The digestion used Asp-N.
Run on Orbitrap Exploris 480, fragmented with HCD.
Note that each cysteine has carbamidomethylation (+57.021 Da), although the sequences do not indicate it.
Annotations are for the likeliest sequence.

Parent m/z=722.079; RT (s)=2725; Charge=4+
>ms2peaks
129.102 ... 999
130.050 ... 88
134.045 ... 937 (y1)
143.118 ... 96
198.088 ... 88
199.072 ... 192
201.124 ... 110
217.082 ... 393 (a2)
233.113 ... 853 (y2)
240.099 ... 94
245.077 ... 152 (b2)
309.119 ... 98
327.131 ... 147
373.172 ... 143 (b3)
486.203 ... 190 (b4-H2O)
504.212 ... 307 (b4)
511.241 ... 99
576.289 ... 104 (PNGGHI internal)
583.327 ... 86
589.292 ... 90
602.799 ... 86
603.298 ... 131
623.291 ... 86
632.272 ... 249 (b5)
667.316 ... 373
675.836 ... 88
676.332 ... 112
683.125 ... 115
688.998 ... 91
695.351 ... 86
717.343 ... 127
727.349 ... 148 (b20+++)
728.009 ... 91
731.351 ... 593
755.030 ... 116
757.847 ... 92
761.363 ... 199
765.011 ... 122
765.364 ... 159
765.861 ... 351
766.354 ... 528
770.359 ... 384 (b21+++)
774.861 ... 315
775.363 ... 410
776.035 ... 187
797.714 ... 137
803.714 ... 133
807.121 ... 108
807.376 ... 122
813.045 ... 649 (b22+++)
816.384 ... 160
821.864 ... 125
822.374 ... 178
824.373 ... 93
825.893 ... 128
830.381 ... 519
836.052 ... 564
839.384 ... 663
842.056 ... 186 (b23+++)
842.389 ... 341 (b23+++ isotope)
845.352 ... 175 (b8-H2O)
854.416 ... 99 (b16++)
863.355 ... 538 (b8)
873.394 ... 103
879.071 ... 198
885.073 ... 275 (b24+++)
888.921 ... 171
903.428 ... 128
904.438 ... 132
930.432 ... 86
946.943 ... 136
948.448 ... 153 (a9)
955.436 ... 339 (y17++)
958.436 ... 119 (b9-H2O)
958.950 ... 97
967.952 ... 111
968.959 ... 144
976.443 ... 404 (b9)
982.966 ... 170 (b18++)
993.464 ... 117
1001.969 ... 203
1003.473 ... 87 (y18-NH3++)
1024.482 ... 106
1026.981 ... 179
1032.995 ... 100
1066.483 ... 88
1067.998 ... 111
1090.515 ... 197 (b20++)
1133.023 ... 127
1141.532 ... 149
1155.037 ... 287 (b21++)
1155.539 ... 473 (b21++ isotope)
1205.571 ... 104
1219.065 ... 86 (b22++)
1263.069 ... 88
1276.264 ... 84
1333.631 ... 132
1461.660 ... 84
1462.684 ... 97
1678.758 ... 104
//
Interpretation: DEKMQSSGIPNGGHIRQESQEQSEVD - very high
Intensity explained: 40%
Cleavages seen: 14 of 25
Neutral mass: 2884.287 Da
Residues whose order the peaks leave open: D1-E2, S6-G8, P10-R16, Q17-E18, S19-Q20